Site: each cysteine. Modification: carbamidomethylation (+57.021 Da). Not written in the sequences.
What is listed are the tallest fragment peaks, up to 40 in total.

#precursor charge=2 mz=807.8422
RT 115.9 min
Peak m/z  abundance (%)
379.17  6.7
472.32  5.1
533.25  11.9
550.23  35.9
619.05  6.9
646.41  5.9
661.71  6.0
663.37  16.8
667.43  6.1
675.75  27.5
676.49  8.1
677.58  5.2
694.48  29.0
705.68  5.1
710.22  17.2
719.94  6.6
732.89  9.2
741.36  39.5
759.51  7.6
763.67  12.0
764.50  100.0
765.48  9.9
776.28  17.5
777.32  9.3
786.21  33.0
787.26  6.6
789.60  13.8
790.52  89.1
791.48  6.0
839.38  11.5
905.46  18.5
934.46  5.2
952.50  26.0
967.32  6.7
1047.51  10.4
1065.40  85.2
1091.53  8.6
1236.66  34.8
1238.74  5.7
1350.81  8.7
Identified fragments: y3 +NMD at 379.17 | y4 +K[Carbamyl] at 550.23 | y5 +I at 663.37 | y6 +L at 776.28 | y7 +E at 905.46 | y9 +GE at 1091.53 | y10 +F at 1238.74 | b6 at 710.22 | b7 +E at 839.38 | b8 +L at 952.50 | b9 +I at 1065.40 | b10 +K[Carbamyl] at 1236.66 | b10 2+ at 619.05 | b11 +N at 1350.81 | b12 2+ +M at 741.36 | y4-NH3 at 533.25 | y5-NH3 at 646.41 | y6-NH3 at 759.51 | b8-H2O at 934.46 | b9-H2O at 1047.51 | y6 13C at 777.32
Possible identities:
1) CSEFGEELIK[Carbamyl]NMD, good
Mods: carbamylation on K10; Mass error: -0.2 ppm; Intensity explained: 50%; Bond coverage: 9 of 12; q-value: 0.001; Protein: Isocitrate dehydrogenase [NADP] (icd, P39126); Residues: 411-423; Species: Bacillus subtilis; Measured neutral mass: 1613.670 Da; Order taken from the database: C1-E3, G5-E6

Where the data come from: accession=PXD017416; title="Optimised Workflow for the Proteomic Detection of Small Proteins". Organism of origin: Bacillus subtilis subsp. subtilis str. 168. Sample details: strain: 168 trp+; material: cells; extract: Lys-C digest; method: LTQ Orbitrap Elite, CID. Fragmentation | CID. Fragment tolerance: 0.5 m/z.